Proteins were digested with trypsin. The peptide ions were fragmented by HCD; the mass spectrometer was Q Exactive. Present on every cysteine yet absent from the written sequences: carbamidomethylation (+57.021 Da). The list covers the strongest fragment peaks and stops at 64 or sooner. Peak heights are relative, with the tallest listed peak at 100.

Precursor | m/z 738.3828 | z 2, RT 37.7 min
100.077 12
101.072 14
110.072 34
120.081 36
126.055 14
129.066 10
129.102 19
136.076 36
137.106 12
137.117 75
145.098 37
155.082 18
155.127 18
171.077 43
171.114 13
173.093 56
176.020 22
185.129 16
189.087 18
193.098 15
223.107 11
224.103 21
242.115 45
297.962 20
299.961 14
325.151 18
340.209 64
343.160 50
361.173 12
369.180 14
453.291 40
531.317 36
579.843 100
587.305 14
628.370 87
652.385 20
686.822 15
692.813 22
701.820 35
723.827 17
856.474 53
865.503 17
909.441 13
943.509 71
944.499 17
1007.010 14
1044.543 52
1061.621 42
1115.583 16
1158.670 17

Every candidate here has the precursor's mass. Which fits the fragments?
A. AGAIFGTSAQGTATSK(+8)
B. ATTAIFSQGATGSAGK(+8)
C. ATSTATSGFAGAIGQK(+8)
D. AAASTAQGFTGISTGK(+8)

Result: C, ATSTATSGFAGAIGQK(+8).

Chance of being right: 99%
Matched peaks: 101.072 is Q immonium | 120.081 is F immonium | 137.117 is y1-H2O | 145.098 is a2 | 155.082 is b2-H2O | 155.127 is y1 | 173.093 is b2 | 242.115 is b3-H2O | 340.209 is y3 | 343.160 is b4-H2O | 361.173 is b4 | 453.291 is y4 | 652.385 is y7 | 856.474 is y9 | 943.509 is y10 | 1044.543 is y11 | 1115.583 is y12